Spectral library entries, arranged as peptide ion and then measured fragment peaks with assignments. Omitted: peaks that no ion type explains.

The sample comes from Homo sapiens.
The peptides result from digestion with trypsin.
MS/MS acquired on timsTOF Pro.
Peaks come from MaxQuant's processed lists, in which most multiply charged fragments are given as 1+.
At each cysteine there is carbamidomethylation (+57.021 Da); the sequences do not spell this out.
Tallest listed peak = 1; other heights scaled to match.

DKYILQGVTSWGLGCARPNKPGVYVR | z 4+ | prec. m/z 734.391
[389.183, 0.02] [b3-H2O+],
[407.190, 0.06] [b3+],
[437.250, 0.02] [y3+],
[518.298, 0.02] [internal-YILQ],
[520.277, 0.12] [b4+],
[633.363, 0.11] [b5+],
[690.394, 0.13] [y6+],
[744.396, 0.03] [b6-NH3+],
[761.416, 0.11] [b6+],
[801.424, 0.02] [b7-NH3+],
[818.441, 0.16] [b7+],
[900.495, 0.03] [b8-NH3+],
[917.511, 0.18] [b8+],
[1000.536, 0.02] [b9-H2O+],
[1018.559, 0.12] [b9+],
[1029.582, 0.02] [y9+],
[1087.579, 0.02] [y20++],
[1105.596, 0.10] [b10+],
[1185.682, 0.04] [y10+],
[1256.730, 0.04] [y11+],
[1330.677, 0.03] [b12-H2O+],
[1348.692, 0.06] [b12+],
[1416.754, 0.11] [y12+],
[1473.777, 0.60] [y13+],
[1586.863, 0.27] [y14+],
[1626.857, 0.05] [y15-NH3+],
[1643.885, 1.00] [y15+],
[1829.965, 0.49] [y16+],
[1916.998, 0.41] [y17+],
[2001.036, 0.03] [y18-NH3+],
[2018.048, 0.55] [y18+],
[2174.144, 0.27] [y20+],
[2302.208, 0.12] [y21+],
[2528.377, 0.05] [y23+],
[2691.420, 0.12] [y24+],
[2934.551, 0.83] [prec+]
Confidence: 99%